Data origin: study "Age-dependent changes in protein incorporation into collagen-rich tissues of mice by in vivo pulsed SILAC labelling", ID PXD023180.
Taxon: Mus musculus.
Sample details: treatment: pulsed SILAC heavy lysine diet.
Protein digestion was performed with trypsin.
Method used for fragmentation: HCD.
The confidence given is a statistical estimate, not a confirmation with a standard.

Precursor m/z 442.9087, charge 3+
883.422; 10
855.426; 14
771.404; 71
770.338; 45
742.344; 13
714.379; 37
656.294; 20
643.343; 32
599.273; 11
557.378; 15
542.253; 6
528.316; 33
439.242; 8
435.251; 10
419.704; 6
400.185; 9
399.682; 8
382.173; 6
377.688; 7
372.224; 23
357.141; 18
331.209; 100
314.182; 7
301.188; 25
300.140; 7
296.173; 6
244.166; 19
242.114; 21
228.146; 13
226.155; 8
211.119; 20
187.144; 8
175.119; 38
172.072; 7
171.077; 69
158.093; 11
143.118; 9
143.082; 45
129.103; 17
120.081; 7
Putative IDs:
1. ARPNCGGNLLGVR | 99%
Mods: none; Molecular formula: C54H95N21O16S; Calculated monoisotopic mass: 1325.6986 Da; Mass error: +4.2 ppm; Protein: Aggrecan core protein (Acan, Q61282); Measured neutral mass: 1325.704 Da; Order not shown by the fragments: A1-R2, P3-N4, G11-V12
Marked peaks:
883.422; 10 = b9
855.426; 14 = a9
771.404; 71 = ?
770.338; 45 = b8
742.344; 13 = a8
714.379; 37 = ?
656.294; 20 = b7
643.343; 32 = ?
599.273; 11 = b6
557.378; 15 = y5
542.253; 6 = b5
528.316; 33 = ?
439.242; 8 = b4
435.251; 10 = ?
419.704; 6 = ?
400.185; 9 = ?
399.682; 8 = ?
382.173; 6 = ?
377.688; 7 = ?
372.224; 23 = ?
357.141; 18 = ?
331.209; 100 = y3
314.182; 7 = y3-17
301.188; 25 = ?
300.140; 7 = b6(2+)
296.173; 6 = ?
244.166; 19 = ?
242.114; 21 = ?
228.146; 13 = b2
226.155; 8 = ?
211.119; 20 = b2-17
187.144; 8 = ?
175.119; 38 = y1
172.072; 7 = ?
171.077; 69 = ?
158.093; 11 = y1-17
143.118; 9 = ?
143.082; 45 = ?
129.103; 17 = ?
120.081; 7 = ?